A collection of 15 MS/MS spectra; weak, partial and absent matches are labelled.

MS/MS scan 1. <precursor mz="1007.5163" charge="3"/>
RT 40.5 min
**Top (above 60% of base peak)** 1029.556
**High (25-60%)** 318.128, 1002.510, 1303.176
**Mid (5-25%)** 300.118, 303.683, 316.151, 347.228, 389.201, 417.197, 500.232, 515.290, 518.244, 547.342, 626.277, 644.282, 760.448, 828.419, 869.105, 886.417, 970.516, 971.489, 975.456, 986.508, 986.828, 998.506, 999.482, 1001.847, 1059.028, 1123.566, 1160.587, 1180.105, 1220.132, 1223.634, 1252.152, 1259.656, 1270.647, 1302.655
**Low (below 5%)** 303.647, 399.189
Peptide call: TTDVTGSIELPKDKEM(ox)VMPGDNVSITVK (90%)
Matched intensity: 76%
Backbone bonds with an ion: 13 of 27
Neutral mass: 3019.527 Da
Residues the ladder does not order: T1-D3, E9-L10, P11-M16, P19-D21, N22-V23, S24-I25, T26-K28
Fragment assignments: 347.228 [y3 +TVK] | 547.342 [y5 +SI] | 760.448 [y7 +NV] | 1029.556 [y10 +PGD] | 515.290 [y10++] | 1160.587 [y11 +M] | 1259.656 [y12 +V] | 1002.510 [y18++] | 1123.566 [y20++ +EL] | 1180.105 [y21++ +I] | 1223.634 [y22++ +S] | 1252.152 [y23++ +G] | 1302.655 [y24++ +T] | 318.128 [b3 +TTD] | 417.197 [b4 +V] | 518.244 [b5 +T] | 1220.132 [y23-CH4SO++] | 300.118 [b3-H2O] | 399.189 [b4-H2O] | 500.232 [b5-H2O] | 644.282 [b7-H2O] | 886.417 [b9-H2O] | 999.482 [b10-H2O] | 389.201 [a4] | 1001.847 [precursor-NH3+++] | 316.151 [internal TDV]

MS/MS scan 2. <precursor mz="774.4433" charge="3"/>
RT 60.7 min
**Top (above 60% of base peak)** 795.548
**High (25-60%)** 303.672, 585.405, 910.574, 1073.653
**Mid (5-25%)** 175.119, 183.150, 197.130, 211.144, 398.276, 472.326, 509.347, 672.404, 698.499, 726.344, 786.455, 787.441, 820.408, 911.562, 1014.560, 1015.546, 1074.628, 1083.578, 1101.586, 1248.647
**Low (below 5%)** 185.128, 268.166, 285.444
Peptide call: KPVAIYNIDSFYDPLIALLR (65%); or KPVALYNIDSFYDPLIALLR (25%)
I/L variants: identical fragment masses.
Neutral mass: 2320.308 Da
Fragment assignments, taking the likeliest candidate: 175.119 [y1 +R] | 472.326 [y4 +ALL] | 585.405 [y5 +I] | 698.499 [y6 +L] | 795.548 [y7 +P] | 398.276 [y7++] | 910.574 [y8 +D] | 1073.653 [y9 +Y] | 509.347 [b5] | 672.404 [b6 +Y] | 786.455 [b7 +N] | 1014.560 [b9 +ID] | 1101.586 [b10 +S] | 1248.647 [b11 +F] | 1083.578 [b10-H2O] | 183.150 [internal PL-CO] | 185.128 [internal AI] | 197.130 [internal PV] | 211.144 [internal PL] | 268.166 [internal PVA]

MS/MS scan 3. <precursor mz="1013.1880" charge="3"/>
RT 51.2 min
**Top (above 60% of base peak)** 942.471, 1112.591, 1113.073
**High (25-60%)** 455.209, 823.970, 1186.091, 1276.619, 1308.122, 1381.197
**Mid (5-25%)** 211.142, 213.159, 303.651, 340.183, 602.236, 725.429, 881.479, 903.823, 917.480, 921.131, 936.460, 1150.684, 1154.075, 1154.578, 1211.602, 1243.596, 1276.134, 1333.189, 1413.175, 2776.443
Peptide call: IVPIEDM(ox)PYMADGRPADVVLNPLGVPSR (85%)
Matched intensity: 74%
Backbone bonds with an ion: 10 of 27
Neutral mass: 3036.542 Da
Residues the ladder does not order: I1-V2, P3-I4, P8-A11, G13-D17, V18-N21, P22-P26, S27-R28
Fragment assignments: 725.429 [y7] | 1150.684 [y11] | 823.970 [y16++] | 881.479 [y17++ +D] | 1112.591 [y21++] | 1186.091 [y22++ +M(ox)] | 1243.596 [y23++ +D] | 1308.122 [y24++ +E] | 1413.175 [y26++ +PI] | 942.471 [y26+++] | 213.159 [b2 +IV] | 1276.619 [b11] | 2776.443 [b26] | 1211.602 [y23-CH4SO++] | 1276.134 [y24-CH4SO++] | 1381.197 [y26-CH4SO++] | 211.142 [internal PI] | 340.183 [internal PIE] | 455.209 [internal PIED]

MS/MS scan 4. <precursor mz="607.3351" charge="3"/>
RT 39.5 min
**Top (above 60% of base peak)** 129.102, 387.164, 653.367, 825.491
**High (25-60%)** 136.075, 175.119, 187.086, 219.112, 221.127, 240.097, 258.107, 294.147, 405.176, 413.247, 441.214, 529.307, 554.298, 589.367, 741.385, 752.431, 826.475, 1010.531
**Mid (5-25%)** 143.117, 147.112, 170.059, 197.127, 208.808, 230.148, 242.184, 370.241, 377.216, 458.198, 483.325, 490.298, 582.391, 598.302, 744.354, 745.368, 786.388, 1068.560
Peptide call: IKQIVDENQVVLFM(ox)K (99%)
Matched intensity: 43%
Backbone bonds with an ion: 10 of 14
Neutral mass: 1818.983 Da
Residues the ladder does not order: I1-K2, D6-Q9
Fragment assignments: 147.112 [y1 +K] | 294.147 [y2 +M(ox)] | 441.214 [y3 +F] | 554.298 [y4 +L] | 653.367 [y5 +V] | 752.431 [y6 +V] | 242.184 [b2 +IK] | 370.241 [b3 +Q] | 483.325 [b4 +I] | 582.391 [b5 +V] | 1068.560 [b9] | 129.102 [y1-H2O] | 230.148 [y2-CH4SO] | 377.216 [y3-CH4SO] | 490.298 [y4-CH4SO] | 589.367 [y5-CH4SO]

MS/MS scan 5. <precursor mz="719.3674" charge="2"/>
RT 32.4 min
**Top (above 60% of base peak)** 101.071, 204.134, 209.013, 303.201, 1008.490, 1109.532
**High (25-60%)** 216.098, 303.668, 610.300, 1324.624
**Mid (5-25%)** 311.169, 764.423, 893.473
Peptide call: ISQTDESQFVVGK (99%)
Matched intensity: 81%
Backbone bonds with an ion: 7 of 12
Neutral mass: 1436.720 Da
Residues the ladder does not order: S2-Q3, S7-V10, G12-K13
Fragment assignments: 204.134 [y2 +GK] | 303.201 [y3 +V] | 764.423 [y7] | 893.473 [y8 +E] | 1008.490 [y9 +D] | 1109.532 [y10 +T] | 1324.624 [y12 +SQ] | 610.300 [y11-H2O++] | 311.169 [b3-H2O] | 216.098 [internal SQ] | 101.071 [imm Q]

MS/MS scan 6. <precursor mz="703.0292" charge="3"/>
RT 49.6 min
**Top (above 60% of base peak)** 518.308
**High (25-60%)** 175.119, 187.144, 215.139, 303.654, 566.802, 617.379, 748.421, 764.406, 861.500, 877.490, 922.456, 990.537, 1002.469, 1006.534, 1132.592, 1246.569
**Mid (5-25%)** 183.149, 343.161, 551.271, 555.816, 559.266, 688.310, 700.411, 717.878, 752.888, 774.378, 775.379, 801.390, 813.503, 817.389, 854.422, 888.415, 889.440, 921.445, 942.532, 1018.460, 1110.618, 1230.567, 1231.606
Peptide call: VRDEMGLSNVEIM(ox)VPFVR (85%); or VRDEM(ox)GLSNVEIMVPFVR (10%)
These differ only in where the modification sits.
Matched intensity: 44%
Backbone bonds with an ion: 10 of 17
Neutral mass: 2106.066 Da
Residues the ladder does not order: V1-G6, P15-V17
Fragment assignments, taking the likeliest candidate: 175.119 [y1 +R] | 518.308 [y4 +PFV] | 617.379 [y5 +V] | 764.406 [y6 +M(ox)] | 877.490 [y7 +I] | 1006.534 [y8 +E] | 688.310 [b6] | 801.390 [b7 +L] | 888.415 [b8 +S] | 1002.469 [b9 +N] | 551.271 [b10++ +V] | 1230.567 [b11 +E] | 700.411 [y6-CH4SO] | 343.161 [internal NVE]

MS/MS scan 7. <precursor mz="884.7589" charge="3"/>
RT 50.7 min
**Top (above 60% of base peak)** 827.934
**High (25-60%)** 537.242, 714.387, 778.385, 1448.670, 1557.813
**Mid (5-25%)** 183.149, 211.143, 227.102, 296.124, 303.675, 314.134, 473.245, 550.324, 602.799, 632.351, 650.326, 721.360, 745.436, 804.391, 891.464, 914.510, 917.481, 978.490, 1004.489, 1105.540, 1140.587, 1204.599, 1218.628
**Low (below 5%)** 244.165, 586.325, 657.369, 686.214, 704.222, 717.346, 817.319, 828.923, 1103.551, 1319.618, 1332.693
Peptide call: KVWAFLGDGETDEPESLGAIGM(ox)ASR (99%)
Matched intensity: 56%
Backbone bonds with an ion: 13 of 24
Neutral mass: 2651.255 Da
Residues the ladder does not order: K1-F5, G7-D8, G9-E10, P14-E15, G21-R25
Fragment assignments: 537.242 [y5] | 650.326 [y6 +I] | 721.360 [y7 +A] | 778.385 [y8 +G] | 891.464 [y9 +L] | 978.490 [y10 +S] | 632.351 [b5] | 745.436 [b6 +L] | 917.481 [b8 +GD] | 1103.551 [b10 +GE] | 1204.599 [b11 +T] | 602.799 [b11++] | 1319.618 [b12 +D] | 1448.670 [b13 +E] | 473.245 [y5-CH4SO] | 586.325 [y6-CH4SO] | 714.387 [y8-CH4SO] | 1140.587 [y12-CH4SO] | 211.143 [b2-NH3] | 227.102 [internal EP] | 296.124 [internal PES-H2O] | 314.134 [internal PES]
Likely co-fragmented peptide: IPPEILTSLSGIDEAGR (2+, m/z 884.48): 717.346 [y7] | 1004.489 [y10] | 1105.540 [y11] | 1218.628 [y12]

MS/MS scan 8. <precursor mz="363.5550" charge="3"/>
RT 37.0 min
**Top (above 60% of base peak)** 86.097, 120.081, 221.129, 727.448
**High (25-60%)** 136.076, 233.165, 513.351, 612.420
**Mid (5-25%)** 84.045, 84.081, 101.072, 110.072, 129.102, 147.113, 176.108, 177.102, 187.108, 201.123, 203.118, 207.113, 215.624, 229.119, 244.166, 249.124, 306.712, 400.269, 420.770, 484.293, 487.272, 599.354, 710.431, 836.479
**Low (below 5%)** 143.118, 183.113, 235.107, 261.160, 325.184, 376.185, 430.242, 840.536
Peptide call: TFIDVLRPK (99%)
Matched intensity: 77%
Backbone bonds with an ion: 7 of 8
Neutral mass: 1087.643 Da
Residues the ladder does not order: T1-F2
Fragment assignments: 147.113 [y1 +K] | 244.166 [y2 +P] | 400.269 [y3 +R] | 513.351 [y4 +L] | 612.420 [y5 +V] | 306.712 [y5++] | 727.448 [y6 +D] | 840.536 [y7 +I] | 420.770 [y7++] | 249.124 [b2 +TF] | 129.102 [y1-H2O] | 221.129 [a2] | 201.123 [internal ID-CO] | 229.119 [internal ID] | 233.165 [internal FI-CO] | 261.160 [internal FI] | 376.185 [internal FID] | 84.081 [imm K-NH3] | 86.097 [imm L/I] | 120.081 [imm F]

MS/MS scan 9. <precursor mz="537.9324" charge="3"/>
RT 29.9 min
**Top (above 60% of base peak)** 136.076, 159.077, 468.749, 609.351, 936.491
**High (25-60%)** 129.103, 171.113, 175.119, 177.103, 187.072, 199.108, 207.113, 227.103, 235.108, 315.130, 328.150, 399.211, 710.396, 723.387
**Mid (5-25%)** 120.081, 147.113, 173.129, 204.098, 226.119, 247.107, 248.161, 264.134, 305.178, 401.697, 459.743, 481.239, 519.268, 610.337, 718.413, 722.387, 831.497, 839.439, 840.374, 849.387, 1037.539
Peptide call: DAQYPTPETPISHR (65%); or DAQYPTPETPLSHR (30%)
I/L variants: identical fragment masses.
Neutral mass: 1610.775 Da
Fragment assignments, taking the likeliest candidate: 175.119 [y1 +R] | 399.211 [y3 +SH] | 609.351 [y5 +PI] | 305.178 [y5++] | 710.396 [y6 +T] | 839.439 [y7 +E] | 936.491 [y8 +P] | 468.749 [y8++] | 1037.539 [y9 +T] | 187.072 [b2 +DA] | 315.130 [b3 +Q] | 459.743 [y8-H2O++] | 159.077 [a2] | 171.113 [internal PT-CO] | 199.108 [internal PT] | 227.103 [internal PE] | 328.150 [internal TPE] | 136.076 [imm Y]

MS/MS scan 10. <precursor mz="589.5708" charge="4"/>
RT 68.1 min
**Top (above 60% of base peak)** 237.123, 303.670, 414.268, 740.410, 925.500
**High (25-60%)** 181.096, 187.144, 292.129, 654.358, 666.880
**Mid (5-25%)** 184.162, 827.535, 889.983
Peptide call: ITYQADALFDFDKATLKPLGK (90%)
Matched intensity: 63%
Backbone bonds with an ion: 6 of 20
Neutral mass: 2354.254 Da
Residues the ladder does not order: I1-Q4, D6-L8, D10-K13, A14-K17, P18-K21
Fragment assignments: 414.268 [y4] | 827.535 [y8] | 666.880 [y12++] | 740.410 [y13++ +F] | 889.983 [y16++ +DAL] | 925.500 [y17++ +A] | 187.144 [a2] | 292.129 [internal YQ]

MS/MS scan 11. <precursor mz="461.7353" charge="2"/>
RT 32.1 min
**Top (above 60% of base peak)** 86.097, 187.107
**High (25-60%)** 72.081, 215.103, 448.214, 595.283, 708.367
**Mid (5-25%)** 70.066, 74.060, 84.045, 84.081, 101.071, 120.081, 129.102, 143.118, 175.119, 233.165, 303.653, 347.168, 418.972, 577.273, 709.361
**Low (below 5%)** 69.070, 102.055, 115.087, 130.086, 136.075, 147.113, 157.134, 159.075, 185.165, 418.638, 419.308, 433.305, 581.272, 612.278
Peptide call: DVIFTGDR (99%)
Matched intensity: 73%
Backbone bonds with an ion: 5 of 7
Neutral mass: 921.456 Da
Residues the ladder does not order: D1-V2, G6-D7
Fragment assignments: 175.119 [y1 +R] | 347.168 [y3 +GD] | 448.214 [y4 +T] | 595.283 [y5 +F] | 708.367 [y6 +I] | 215.103 [b2 +DV] | 577.273 [y5-H2O] | 187.107 [a2] | 159.075 [internal TG] | 72.081 [imm V] | 74.060 [imm T] | 86.097 [imm L/I] | 120.081 [imm F]

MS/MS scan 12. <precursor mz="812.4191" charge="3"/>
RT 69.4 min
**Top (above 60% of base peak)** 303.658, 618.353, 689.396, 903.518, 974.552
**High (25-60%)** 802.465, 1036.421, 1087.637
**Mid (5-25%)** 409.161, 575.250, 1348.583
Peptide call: FHEGMATDFLAQIATLASAALTR (90%)
Matched intensity: 82%
Backbone bonds with an ion: 8 of 22
Neutral mass: 2434.235 Da
Residues the ladder does not order: F1-F9, A11-Q12, S18-R23
Fragment assignments: 618.353 [y6] | 689.396 [y7 +A] | 802.465 [y8 +L] | 903.518 [y9 +T] | 974.552 [y10 +A] | 1087.637 [y11 +I] | 1036.421 [b9] | 575.250 [b10++ +L] | 1348.583 [b12 +AQ]

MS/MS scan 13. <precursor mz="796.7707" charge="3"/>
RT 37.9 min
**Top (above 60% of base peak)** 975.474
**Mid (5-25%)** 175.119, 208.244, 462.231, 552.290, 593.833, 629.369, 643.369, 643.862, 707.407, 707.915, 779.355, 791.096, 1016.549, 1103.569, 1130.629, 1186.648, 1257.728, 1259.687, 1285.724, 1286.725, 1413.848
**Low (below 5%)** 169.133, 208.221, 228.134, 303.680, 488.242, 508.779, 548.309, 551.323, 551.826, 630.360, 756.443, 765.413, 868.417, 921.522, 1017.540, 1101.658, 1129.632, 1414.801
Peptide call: KIRFPETSGIGVKPVSTEGTER (90%)
Matched intensity: 70%
Backbone bonds with an ion: 8 of 21
Neutral mass: 2387.290 Da
Residues the ladder does not order: K1-G9, P14-V15, S16-E18, G19-E21
Fragment assignments: 175.119 [y1 +R] | 462.231 [y4 +GTE] | 779.355 [y7 +STE] | 975.474 [y9 +PV] | 488.242 [y9++] | 1103.569 [y10 +K] | 552.290 [y10++] | 1016.549 [b9] | 508.779 [b9++] | 1129.632 [b10 +I] | 1186.648 [b11 +G] | 593.833 [b11++] | 1285.724 [b12 +V] | 643.369 [b12++] | 707.407 [b13++ +K] | 1257.728 [a12] | 791.096 [precursor-NH3+++] | 228.134 [internal GIG] | 1286.725 [b12 iso1]

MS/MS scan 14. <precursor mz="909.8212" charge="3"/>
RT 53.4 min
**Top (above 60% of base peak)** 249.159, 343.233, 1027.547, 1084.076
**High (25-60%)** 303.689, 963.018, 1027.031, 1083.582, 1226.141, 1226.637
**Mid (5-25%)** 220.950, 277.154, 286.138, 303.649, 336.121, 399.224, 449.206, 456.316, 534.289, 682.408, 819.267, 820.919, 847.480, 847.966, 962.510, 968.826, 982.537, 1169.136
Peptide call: IYDGLLETEVTEVQRGELPEIPVK (90%)
Matched intensity: 72%
Backbone bonds with an ion: 9 of 23
Neutral mass: 2726.442 Da
Residues the ladder does not order: I1-Y2, D3-G4, T8-E9, V10-L18, P19-E20, P22-K24
Fragment assignments: 343.233 [y3 +PVK] | 456.316 [y4 +I] | 682.408 [y6 +PE] | 847.480 [y15++] | 962.510 [y17++ +TE] | 1027.031 [y18++ +E] | 1083.582 [y19++ +L] | 1226.141 [y22++ +DGL] | 277.154 [b2 +IY] | 449.206 [b4 +DG] | 249.159 [a2] | 286.138 [internal DGL] | 399.224 [internal DGLL] | 963.018 [y17++ iso1] | 1084.076 [y19++ iso1] | 1226.637 [y22++ iso1]

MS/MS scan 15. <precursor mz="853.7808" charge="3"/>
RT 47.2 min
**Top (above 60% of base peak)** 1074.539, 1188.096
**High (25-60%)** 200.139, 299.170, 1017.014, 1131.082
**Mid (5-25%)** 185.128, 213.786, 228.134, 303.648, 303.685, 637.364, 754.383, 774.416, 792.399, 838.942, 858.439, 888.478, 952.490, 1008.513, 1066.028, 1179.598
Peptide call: AINIDEQVETLRTELKNTGSEAK (90%)
Matched intensity: 90%
Backbone bonds with an ion: 8 of 22
Neutral mass: 2558.321 Da
Residues the ladder does not order: A1-I2, T10-K23
Fragment assignments: 774.416 [y14++] | 838.942 [y15++ +E] | 888.478 [y16++ +V] | 952.490 [y17++ +Q] | 1017.014 [y18++ +E] | 1074.539 [y19++ +D] | 1131.082 [y20++ +I] | 1188.096 [y21++ +N] | 792.399 [y21+++] | 185.128 [b2 +AI] | 299.170 [b3 +N] | 200.139 [y2-H2O] | 1008.513 [y18-NH3++] | 1066.028 [y19-NH3++] | 1179.598 [y21-NH3++] | 228.134 [internal IN]

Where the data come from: The material is from Burkholderia sp. H5.7(2011). Cell pellets lysed in SDS buffer with freeze-thaw and bead beating; SDS-PAGE lanes cut into four sections, in-gel trypsin digestion; nanoLC C18 60 min gradient, Q Exactive HF data-dependent MS/MS; three technical replicates. The sample: strain: SRS-46; genome: SAMN08567954; material: cells; treatment: uranyl nitrate; dose: 1000 µM uranium; time: 1 day; medium: 4 M medium with 0.04% yeast extract. Protease for the digest: trypsin.